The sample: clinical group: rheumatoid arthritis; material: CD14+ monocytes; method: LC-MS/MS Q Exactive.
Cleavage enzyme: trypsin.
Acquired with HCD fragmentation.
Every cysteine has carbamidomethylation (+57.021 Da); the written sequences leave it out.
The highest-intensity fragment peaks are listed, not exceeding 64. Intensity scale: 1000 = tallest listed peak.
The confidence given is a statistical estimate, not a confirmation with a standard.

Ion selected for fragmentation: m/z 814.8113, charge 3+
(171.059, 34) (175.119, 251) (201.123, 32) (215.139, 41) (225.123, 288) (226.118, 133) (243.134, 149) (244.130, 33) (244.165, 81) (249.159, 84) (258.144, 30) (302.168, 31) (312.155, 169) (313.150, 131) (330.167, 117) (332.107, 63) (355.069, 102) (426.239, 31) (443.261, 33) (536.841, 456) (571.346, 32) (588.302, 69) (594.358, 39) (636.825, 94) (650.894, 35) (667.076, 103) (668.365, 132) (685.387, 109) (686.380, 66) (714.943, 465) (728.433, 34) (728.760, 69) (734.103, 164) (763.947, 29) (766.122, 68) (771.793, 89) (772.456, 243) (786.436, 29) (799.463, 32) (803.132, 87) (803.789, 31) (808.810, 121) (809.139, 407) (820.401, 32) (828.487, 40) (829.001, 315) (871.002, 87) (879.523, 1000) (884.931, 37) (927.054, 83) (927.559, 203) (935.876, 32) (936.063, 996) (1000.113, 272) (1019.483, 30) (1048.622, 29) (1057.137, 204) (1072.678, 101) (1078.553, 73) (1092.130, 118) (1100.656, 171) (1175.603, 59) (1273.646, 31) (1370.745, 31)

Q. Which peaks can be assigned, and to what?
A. 879.523 is y15++, 936.063 is y16++, 714.943 is y12++, 536.841 is y9++, 809.139 is precursor-NH3+++, 829.001 is y14++, 225.123 is b2-H2O, 1000.113 is y17++, 175.119 is y1, 772.456 is y13++, 1057.137 is y18++, 927.559 is y16-NH3++, 1100.656 is y19++, 312.155 is b3-H2O, 734.103 is y19+++, 243.134 is b2, 668.365 is b6-NH3, 808.810 is precursor-H2O+++, 1092.130 is y19-NH3++, 330.167 is b3, 685.387 is b6, 1072.678 is y9, 771.793 is y20+++, 871.002 is y15-NH3++, 927.054 is y16-H2O++, 215.139 is a2, 828.487 is y7-NH3, 594.358 is y10++, 650.894 is y11++, 244.130 is DK internal, 443.261 is LSNK internal, 201.123 is LS internal, 799.463 is b14++, 1370.745 is b12, 302.168 is a3, 1048.622 is y18-NH3++, 763.947 is y13-NH3++, 786.436 is b7

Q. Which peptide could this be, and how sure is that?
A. (+42.01)-SLSNKLTLDKLDVKGKRVVMR
Conf.: 99%